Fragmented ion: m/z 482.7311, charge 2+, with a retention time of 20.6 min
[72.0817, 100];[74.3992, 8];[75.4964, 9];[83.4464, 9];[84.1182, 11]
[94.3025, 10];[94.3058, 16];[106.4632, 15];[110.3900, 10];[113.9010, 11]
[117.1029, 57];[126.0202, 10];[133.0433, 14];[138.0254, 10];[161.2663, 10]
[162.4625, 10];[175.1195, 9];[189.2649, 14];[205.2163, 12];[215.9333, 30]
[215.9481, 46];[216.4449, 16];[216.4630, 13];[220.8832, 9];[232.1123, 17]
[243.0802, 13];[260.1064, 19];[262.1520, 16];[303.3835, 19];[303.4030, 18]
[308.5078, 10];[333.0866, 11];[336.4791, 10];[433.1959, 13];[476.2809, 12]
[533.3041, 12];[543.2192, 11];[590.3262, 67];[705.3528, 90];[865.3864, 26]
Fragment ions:
175.1195	y1
262.1520	y2
476.2809	y4
533.3041	y5
590.3262	y6
705.3528	y7
865.3864	y8
433.1959	y8(2+)
260.1064	b2
232.1123	a2
333.0866	int(C(cam)DG)
72.0817	immonium V
133.0433	immonium C(cam)
Plausible peptides:
1. VC(cam)DGGTISR, high
Monoisotopic mass: 963.4444 Da
Matched intensity: 49%
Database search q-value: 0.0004
Measured neutral mass: 963.448 Da
Residues whose order the peaks leave open: T6-I7

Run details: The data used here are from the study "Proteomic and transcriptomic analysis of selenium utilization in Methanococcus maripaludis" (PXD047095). The sample was taken from Methanococcus maripaludis. Cell pellets lysed in urea/thiourea, reduced with DTT, alkylated with iodoacetamide, trypsin digested, ZipTip C18 desalted; nanoLC on Acclaim PepMap C18 with label-free DDA on a Q Exactive HF via NanoMate. Conditions of this sample: strain: JJ (DSM 2067); genome: CP026606; material: cells; medium: McSe medium. Proteolysis: trypsin. Spectra were acquired by HCD fragmentation.